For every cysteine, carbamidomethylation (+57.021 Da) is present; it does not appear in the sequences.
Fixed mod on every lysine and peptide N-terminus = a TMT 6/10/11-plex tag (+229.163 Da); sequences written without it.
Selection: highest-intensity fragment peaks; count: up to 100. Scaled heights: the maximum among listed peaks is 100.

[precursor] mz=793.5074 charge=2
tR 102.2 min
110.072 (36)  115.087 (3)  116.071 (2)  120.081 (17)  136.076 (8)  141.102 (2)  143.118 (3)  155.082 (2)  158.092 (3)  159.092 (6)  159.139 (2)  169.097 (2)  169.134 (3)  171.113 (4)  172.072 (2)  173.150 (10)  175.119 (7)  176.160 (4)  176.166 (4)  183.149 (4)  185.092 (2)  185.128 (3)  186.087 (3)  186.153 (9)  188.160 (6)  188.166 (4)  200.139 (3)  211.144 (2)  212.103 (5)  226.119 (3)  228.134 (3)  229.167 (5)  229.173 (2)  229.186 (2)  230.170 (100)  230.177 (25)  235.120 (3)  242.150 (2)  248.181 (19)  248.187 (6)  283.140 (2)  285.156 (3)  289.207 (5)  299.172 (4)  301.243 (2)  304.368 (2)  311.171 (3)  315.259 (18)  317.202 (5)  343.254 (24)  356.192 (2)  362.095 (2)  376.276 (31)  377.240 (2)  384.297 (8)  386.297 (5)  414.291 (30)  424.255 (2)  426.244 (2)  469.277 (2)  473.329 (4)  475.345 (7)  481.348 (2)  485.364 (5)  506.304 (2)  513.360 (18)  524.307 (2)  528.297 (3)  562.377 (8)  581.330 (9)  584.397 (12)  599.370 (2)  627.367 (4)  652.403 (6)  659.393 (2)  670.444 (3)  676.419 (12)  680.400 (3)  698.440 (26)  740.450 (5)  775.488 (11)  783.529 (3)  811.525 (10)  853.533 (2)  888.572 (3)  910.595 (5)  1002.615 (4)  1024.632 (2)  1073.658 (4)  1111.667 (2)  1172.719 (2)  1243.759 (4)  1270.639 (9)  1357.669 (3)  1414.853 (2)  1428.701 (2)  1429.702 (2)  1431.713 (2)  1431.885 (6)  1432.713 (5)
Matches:
1) IAVANIVNSVK - high, 99%
Monoisotopic mass: 1584.9969 Da
Mass error: +2.1 ppm
Observed mass: 1585.000 Da
Residues whose order the peaks leave open: none
Identified fragments: 230.170 (whole tag) | 376.276 (y1) | 414.291 (b2) | 698.440 (b5) | 343.254 (b1) | 513.360 (b3) | 315.259 (a1) | 584.397 (b4) | 676.419 (y4) | 775.488 (y5) | 811.525 (b6) | 562.377 (y3) | 475.345 (y2) | 386.297 (a2) | 910.595 (b7) | 485.364 (a3) | 1243.759 (y10) | 1073.658 (y8) | 299.172 (ANI internal) | 1002.615 (y7) | 888.572 (y6) | 783.529 (a6) | 670.444 (a5) | 285.156 (VAN internal) | 356.192 (AVAN internal) | 1024.632 (b8) | 659.393 (y4-NH3) | 1111.667 (b9) | 1172.719 (y9) | 242.150 (AVA internal)

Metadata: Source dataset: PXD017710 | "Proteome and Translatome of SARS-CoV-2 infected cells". Source organism: Homo sapiens. Sample conditions: run type: fraction series; material: cells; fraction: 8. Protein digestion was performed with trypsin. Peptides were fragmented with HCD and the spectra were recorded on Q Exactive HF.